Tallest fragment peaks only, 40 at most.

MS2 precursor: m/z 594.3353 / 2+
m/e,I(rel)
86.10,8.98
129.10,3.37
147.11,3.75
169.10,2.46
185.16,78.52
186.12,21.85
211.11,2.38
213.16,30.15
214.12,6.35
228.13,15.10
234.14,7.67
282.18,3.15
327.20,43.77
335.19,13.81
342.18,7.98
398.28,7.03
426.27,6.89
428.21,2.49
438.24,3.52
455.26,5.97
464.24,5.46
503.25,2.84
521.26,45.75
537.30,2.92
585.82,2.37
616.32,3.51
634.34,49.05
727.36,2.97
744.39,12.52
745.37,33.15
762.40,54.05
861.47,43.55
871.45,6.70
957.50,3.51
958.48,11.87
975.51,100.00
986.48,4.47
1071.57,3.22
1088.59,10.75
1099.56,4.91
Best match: VLNVQLGETSK
Confidence: very high, 99%
Other candidates: nothing close
Modifications: none | Calculated monoisotopic mass: 1186.6558 Da | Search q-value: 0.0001 | Observed mass: 1186.656 Da | Stretches of unproven order: none
Peak labels:
y1	147.11
y2	234.14
y3	335.19
y4	464.24
y5	521.26
y6	634.34
y7	762.40
y8	861.47
y9	975.51
y10	1088.59
b2	213.16
b3	327.20
b4	426.27
y1-H2O	129.10
y5-H2O	503.25
y7-H2O	744.39
y7-NH3	745.37
y9-H2O	957.50
y9-NH3	958.48
y10-NH3	1071.57
b5-NH3	537.30
a2	185.16
a4	398.28
prec-NH3^2	585.82
internal NV-CO	186.12
internal NV	214.12
internal LN	228.13
internal NVQ	342.18
internal QLGE	428.21
internal LNVQ	455.26
Imm-L/I	86.10

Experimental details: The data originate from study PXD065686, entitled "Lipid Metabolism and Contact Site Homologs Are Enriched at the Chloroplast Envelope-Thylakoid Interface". organism=Lathyrus oleraceus. Experimental condition: material: chloroplast membrane fraction; extract: sucrose gradient membrane fraction, in-gel tryptic digest. The peptides come from proteins digested with trypsin. Which instrument? Orbitrap Eclipse.